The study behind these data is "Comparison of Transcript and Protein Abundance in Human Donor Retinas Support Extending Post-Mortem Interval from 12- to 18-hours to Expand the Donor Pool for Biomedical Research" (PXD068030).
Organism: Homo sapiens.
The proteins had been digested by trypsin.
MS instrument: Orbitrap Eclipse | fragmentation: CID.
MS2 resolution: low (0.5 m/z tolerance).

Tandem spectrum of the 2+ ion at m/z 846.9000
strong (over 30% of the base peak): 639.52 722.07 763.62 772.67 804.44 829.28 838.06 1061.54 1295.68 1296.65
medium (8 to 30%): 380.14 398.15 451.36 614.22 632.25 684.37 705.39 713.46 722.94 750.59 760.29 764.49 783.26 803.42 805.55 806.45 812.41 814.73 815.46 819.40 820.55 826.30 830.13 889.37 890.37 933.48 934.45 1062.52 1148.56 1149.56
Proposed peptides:
  [TMTpro]-NATNVEQSFM[Oxidation]TM (0.90)
  [TMTpro]-NATNVEQSFMTM[Oxidation] (0.10)
PTMs: a TMTpro tag on the N-terminus and oxidation on M10; Molecular formula: C64[13C]7H114N16[15N]2O25S2; Calculated mass: 1691.7819 Da; Matched intensity: 43%; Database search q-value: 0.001; Protein match: Ras-related protein Rab-1A (RAB1A, P62820); Protein positions: 157-168; Protein's organism: Homo sapiens; Neutral mass: 1691.785 Da; Order not fixed by the main ion series: N1-N4, M10-M12
Matched peaks (first sequence):
1061.54	b7
1295.68	b9
804.44	b5
1296.65	b9 M+1
838.06	parent-H2O++
1062.52	b7 M+1
805.55	b5 M+1
933.48	b6
1148.56	b8
889.37	y7
760.29	y6
632.25	y5
1149.56	b8 M+1
934.45	b6 M+1
380.14	y3-H2O
890.37	y7 M+1
398.15	y3
705.39	b4
614.22	y5-H2O